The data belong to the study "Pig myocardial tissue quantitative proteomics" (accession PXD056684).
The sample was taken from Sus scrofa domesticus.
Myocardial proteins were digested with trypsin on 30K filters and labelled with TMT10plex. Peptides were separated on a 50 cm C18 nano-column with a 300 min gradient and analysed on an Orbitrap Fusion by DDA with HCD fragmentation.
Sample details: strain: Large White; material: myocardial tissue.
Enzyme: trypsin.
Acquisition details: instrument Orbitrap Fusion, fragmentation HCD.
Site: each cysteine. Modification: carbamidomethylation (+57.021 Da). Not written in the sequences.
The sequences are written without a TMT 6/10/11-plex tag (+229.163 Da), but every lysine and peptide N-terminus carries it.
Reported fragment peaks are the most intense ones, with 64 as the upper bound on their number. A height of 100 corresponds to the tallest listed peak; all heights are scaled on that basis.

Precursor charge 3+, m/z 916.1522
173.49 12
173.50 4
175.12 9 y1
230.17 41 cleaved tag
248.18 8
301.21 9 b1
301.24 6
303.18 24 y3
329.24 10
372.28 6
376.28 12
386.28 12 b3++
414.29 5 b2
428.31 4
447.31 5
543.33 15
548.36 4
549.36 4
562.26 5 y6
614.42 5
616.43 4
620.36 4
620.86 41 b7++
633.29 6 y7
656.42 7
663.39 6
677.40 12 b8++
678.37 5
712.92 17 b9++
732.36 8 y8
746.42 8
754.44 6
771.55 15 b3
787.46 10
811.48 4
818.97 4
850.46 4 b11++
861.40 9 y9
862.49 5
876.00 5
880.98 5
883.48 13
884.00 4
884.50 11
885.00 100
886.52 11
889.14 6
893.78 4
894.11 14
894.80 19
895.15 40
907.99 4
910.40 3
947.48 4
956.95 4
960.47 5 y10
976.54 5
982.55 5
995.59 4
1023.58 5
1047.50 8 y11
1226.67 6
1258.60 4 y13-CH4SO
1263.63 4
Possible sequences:
1) ALKPPCDLAM[Oxidation]QSVEVAGSDGAR, 90%
PTMs: oxidation on M10 | Mass error: +5.5 ppm | Backbone bonds with an ion: 14 of 21 | Observed mass: 2745.435 Da